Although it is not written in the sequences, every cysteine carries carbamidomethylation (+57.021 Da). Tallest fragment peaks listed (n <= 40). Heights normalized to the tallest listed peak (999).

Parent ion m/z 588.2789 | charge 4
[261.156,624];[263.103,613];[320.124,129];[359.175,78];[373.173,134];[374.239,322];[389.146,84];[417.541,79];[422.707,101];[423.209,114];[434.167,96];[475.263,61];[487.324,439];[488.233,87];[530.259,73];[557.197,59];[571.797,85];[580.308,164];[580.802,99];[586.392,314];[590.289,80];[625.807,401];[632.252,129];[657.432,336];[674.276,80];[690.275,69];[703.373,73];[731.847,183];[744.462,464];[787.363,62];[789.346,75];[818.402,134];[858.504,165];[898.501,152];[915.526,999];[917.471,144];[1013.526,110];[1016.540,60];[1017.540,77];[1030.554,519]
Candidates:
* TEACDLVVPDPSVSQHHATMR: low
Measured neutral mass: 2349.086 Da
What each peak is: 417.541 y11^3+, 488.233 y13^3+, 625.807 y11^2+, 690.275 b6, 731.847 y13^2+, 789.346 b7
Probable co-eluting peptide: DQHNHIVVDLDNVSR [z=3] - 475.263 y4, 590.289 y5, 632.252 b5, 703.373 y6, 818.402 y7, 917.471 y8, 1016.540 y9

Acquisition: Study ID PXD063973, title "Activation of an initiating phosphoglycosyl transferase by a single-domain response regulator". Material from Myxococcus xanthus DK 1622 was analysed. Recorded for this sample: strain: DK1622 background; material: cells. Digestion protease: trypsin. Instrument: Orbitrap Exploris 480; fragmentation: HCD.